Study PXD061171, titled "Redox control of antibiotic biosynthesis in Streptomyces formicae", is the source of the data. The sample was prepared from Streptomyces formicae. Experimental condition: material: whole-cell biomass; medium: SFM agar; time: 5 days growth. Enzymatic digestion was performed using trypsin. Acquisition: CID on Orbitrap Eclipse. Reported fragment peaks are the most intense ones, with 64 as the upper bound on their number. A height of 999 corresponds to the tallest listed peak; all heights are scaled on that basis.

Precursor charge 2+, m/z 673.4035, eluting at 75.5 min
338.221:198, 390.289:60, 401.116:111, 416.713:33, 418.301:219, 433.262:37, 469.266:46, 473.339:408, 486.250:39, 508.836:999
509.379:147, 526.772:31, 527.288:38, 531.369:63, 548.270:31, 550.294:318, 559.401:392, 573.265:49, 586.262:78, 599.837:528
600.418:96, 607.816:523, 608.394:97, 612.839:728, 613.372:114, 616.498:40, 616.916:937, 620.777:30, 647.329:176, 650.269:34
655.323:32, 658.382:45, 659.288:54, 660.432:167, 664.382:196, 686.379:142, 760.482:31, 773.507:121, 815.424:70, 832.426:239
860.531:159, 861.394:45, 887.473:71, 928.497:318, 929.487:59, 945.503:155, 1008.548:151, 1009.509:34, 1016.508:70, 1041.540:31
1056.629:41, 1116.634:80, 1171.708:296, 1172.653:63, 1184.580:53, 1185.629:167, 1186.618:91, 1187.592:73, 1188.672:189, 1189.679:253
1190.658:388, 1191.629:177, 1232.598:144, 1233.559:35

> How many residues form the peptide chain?
It contains 9 residues.

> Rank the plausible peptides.
1. [TMTpro]-ILEISPVDR [almost certain]

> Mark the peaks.
y8 = 928.50, b8 = 1171.71, b1 = 418.30, p-H2O++ = 664.38, b3 = 660.43, b5 = 860.53, y6 = 686.38, b4 = 773.51, y7 = 815.42, b2 = 531.37, a1 = 390.29, y8 M+1 = 929.49, b7 = 1056.63, y4 = 486.25

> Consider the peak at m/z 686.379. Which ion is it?
The ion y6 accounts for m/z 686.379: the last 6 residues (ISPVDR), charge 1+.

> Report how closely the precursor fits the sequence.
Using the theoretical m/z of 673.4042, one obtains an error of -1.0 ppm.

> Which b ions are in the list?
b1, b2, b3, b4, b5, b7 and b8.